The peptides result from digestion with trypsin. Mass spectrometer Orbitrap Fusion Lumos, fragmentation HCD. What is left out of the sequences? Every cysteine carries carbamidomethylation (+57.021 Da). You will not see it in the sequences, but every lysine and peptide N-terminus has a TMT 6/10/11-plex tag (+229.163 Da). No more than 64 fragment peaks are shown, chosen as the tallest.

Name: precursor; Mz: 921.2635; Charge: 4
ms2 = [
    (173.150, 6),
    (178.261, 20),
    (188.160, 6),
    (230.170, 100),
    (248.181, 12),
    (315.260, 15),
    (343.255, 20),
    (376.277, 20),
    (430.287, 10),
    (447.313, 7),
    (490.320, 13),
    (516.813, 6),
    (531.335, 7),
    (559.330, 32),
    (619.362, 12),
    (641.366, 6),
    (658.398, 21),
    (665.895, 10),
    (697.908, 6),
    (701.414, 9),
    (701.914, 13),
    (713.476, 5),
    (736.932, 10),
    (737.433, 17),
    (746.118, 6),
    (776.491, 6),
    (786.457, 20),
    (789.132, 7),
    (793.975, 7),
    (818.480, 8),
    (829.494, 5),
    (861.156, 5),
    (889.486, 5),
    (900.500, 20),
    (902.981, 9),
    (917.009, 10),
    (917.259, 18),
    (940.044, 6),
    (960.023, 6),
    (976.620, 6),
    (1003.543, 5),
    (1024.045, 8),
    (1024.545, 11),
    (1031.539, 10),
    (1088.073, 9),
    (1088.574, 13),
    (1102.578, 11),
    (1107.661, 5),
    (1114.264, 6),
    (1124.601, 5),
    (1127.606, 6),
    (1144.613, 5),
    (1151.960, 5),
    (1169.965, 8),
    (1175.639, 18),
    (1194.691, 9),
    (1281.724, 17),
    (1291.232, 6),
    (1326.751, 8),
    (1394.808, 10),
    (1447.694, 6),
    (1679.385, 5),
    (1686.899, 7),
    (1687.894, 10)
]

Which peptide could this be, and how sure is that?
LSEVQNMASEEKLEQLLSSMKENK
Probability correct: 99%

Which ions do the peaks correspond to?
230.170 is tag ion; 315.260 is a1; 343.255 is b1; 376.277 is y1; 430.287 is b2; 490.320 is y2; 531.335 is a3; 559.330 is b3; 619.362 is y3; 641.366 is y7^2+; 658.398 is b4; 697.908 is y8^2+; 786.457 is b5; 818.480 is y10^2+; 900.500 is b6; 902.981 is b12^2+; 917.009 is p-NH3^4+; 917.259 is p-NH3^4+ M+1; 976.620 is y4; 1003.543 is a7; 1024.045 is b14^2+; 1024.545 is b14^2+ M+1; 1031.539 is b7; 1088.073 is b15^2+; 1088.574 is b15^2+ M+1; 1102.578 is b8; 1107.661 is y5; 1144.613 is b16^2+; 1194.691 is y6; 1281.724 is y7; 1394.808 is y8; 1447.694 is b11